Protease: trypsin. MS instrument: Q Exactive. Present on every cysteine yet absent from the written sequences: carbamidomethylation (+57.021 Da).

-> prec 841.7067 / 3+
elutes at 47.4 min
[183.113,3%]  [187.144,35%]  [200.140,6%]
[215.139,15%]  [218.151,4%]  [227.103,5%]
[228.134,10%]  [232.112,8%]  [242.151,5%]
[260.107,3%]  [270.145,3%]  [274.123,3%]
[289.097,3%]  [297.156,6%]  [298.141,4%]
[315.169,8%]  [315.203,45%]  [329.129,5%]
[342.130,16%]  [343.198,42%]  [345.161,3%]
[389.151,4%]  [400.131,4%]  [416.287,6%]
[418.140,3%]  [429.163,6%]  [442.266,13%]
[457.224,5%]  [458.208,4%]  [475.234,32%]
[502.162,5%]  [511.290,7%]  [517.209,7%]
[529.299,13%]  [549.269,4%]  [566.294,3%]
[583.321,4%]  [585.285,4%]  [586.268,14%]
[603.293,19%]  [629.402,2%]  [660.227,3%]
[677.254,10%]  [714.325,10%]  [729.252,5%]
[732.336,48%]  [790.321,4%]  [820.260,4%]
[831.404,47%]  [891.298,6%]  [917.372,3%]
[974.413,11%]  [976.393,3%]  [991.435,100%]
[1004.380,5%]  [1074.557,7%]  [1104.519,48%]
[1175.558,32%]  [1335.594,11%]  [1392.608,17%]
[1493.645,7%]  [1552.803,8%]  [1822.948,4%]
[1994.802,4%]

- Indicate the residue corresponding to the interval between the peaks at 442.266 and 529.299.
  The spacing of 87.033 matches serine (S), whose residue mass is 87.032.

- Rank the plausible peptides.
  TIQVSPEDCTGCALCVEQCPAK
Certainty: 0.99

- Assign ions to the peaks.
  187.14 (a2), 200.14 (y2-H2O), 215.14 (b2), 218.15 (y2), 227.10 (int. PE), 228.13 (int. QV), 232.11 (int. CV-CO), 242.15 (int. IQ), 260.11 (int. CV), 274.12 (int. LC), 289.10 (int. QC), 297.16 (int. QVS-H2O), 315.17 (int. QVS), 315.20 (y3), 329.13 (int. CPA), 342.13 (int. PED), 343.20 (b3), 345.16 (int. CAL), 389.15 (int. CVE), 400.13 (int. EQC-H2O), 418.14 (int. EQC), 429.16 (int. SPED), 442.27 (b4), 457.22 (y4-H2O), 458.21 (y4-NH3), 475.23 (y4), 502.16 (int. PEDC), 511.29 (b5-H2O), 517.21 (int. CVEQ), 529.30 (b5), 586.27 (y5-NH3), 603.29 (y5), 660.23 (int. PEDCTG), 714.33 (y6-H2O), 732.34 (y6), 831.40 (y7), 974.41 (y8-NH3), 991.44 (y8), 1104.52 (y9), 1175.56 (y10), 1335.59 (y11), 1392.61 (y12), 1493.65 (y13), 1994.80 (y17)

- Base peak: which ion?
  Identity of m/z 991.435: y8 - the last 8 residues (CVEQCPAK), charge 1+.

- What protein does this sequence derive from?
  Putative 2-oxoacid-flavodoxin fused oxidoreductase:conserved protein 4Fe-4S cluster binding protein (ydbK, A0A0B7GX55, Treponema phagedenis), residues 744 to 765 (other genes whose proteins hold it: 1).

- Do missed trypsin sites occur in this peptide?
  No.

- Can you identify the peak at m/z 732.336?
  The peak at m/z 732.336 is y6: the last 6 residues (EQCPAK), charge 1+.